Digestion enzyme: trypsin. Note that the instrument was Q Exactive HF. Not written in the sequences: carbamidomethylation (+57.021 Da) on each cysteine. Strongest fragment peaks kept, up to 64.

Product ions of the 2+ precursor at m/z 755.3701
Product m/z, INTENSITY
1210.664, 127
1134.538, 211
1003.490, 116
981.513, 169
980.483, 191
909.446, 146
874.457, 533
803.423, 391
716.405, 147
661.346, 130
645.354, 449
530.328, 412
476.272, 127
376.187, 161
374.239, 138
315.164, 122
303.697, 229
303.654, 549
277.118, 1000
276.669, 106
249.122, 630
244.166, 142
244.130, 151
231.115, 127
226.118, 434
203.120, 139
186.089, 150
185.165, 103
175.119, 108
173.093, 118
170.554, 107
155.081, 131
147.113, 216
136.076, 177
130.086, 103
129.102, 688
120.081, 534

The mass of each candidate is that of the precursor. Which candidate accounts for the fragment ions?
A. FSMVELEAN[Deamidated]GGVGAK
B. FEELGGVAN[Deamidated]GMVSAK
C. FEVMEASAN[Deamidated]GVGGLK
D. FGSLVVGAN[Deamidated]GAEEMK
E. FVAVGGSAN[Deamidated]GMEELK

C (FEVMEASAN[Deamidated]GVGGLK). Matching b and y ions: 2 for A, 2 for B, 10 for C, 1 for D and 1 for E.

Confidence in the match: 99%
Ions assigned: {"120.081": "imm. F", "129.102": "y1-H2O", "130.086": "y1-NH3", "147.113": "y1", "203.120": "internal VM-CO", "231.115": "internal VM", "249.122": "a2", "277.118": "b2", "374.239": "y4", "376.187": "b3", "530.328": "y6", "645.354": "y7", "803.423": "y9", "874.457": "y10", "1003.490": "y11", "1134.538": "y12"}